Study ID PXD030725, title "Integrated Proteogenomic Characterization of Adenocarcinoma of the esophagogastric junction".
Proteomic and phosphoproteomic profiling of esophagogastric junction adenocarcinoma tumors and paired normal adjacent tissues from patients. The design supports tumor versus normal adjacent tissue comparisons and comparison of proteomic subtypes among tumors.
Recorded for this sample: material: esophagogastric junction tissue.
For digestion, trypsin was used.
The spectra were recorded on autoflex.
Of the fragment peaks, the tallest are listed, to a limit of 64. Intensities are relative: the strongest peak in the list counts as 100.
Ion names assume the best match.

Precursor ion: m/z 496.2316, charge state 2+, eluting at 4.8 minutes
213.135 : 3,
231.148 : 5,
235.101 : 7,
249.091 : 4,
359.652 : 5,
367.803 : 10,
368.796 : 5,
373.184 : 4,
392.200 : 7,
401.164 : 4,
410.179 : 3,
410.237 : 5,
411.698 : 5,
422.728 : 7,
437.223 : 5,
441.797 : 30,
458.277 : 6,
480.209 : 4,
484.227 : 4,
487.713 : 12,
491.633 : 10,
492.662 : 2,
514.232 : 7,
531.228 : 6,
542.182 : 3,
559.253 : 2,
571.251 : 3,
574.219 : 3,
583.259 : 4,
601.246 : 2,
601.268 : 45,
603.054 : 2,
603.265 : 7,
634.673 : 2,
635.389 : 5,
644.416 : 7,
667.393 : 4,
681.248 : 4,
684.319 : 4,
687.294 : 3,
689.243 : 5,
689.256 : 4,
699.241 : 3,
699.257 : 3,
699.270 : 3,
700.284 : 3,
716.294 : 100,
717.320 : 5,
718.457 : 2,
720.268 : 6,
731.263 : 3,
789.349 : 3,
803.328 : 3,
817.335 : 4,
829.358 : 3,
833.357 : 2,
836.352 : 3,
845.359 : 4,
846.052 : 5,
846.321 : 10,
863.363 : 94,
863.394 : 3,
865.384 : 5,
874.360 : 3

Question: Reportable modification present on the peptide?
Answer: No, none.

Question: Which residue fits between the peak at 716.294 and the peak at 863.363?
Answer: The two peaks differ by 147.069; this matches phenylalanine (F), residue mass 147.068.

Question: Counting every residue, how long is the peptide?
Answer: Its length is 8 residues.

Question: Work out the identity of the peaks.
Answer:
m/z 514.232: y(4)
m/z 601.268: y(5) +S
m/z 716.294: y(6) +D
m/z 863.363: y(7) +F
m/z 817.335: b(7)
m/z 410.179: y(3)-NH3
m/z 583.259: y(5)-H2O
m/z 699.270: y(6)-NH3
m/z 845.359: y(7)-H2O
m/z 373.184: b(3)-H2O
m/z 789.349: a(7)
m/z 487.713: parent-NH3^2

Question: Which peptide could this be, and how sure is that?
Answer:
- KFDSSHDR (very high, 99%)